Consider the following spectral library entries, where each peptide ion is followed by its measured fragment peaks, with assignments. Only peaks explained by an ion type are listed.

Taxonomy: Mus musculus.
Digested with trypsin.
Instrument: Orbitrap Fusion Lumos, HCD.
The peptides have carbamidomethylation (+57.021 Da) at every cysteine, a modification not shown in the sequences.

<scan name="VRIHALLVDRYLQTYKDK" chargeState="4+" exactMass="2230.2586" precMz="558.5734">
<mz>253.663 262.139 289.181 345.723 390.234 402.265 506.317 549.362 553.298 554.070 554.317 577.353 654.342 665.339 690.440 695.729 705.867 706.373 714.877 725.432 762.409 762.907 771.419 789.463 818.962 827.956 839.990 863.481 921.523</mz>
<rel_int>40 17 51 33 7 13 47 7 7 22 31 50 12 16 22 20 10 11 67 8 10 12 100 8 7 37 9 12 12</rel_int>
<ann>"b4 2+" "y2" "b5 2+" "b6 2+" "y3" "b7 2+" "b4" "a5" "y4" "prec-H2O 4+" "prec-NH3 4+" "b5" "y5" "y10 2+" "b6" "b17 3+" "y11-H2O 2+" "y11-H2O 2+ M+1" "y11 2+" "b12 2+" "y12-H2O 2+" "y12-NH3 2+" "y12 2+" "b13 2+" "y13-H2O 2+" "y13 2+" "b14 2+" "y14 2+" "b15 2+"</ann>
</scan>
Assignment confidence: very strong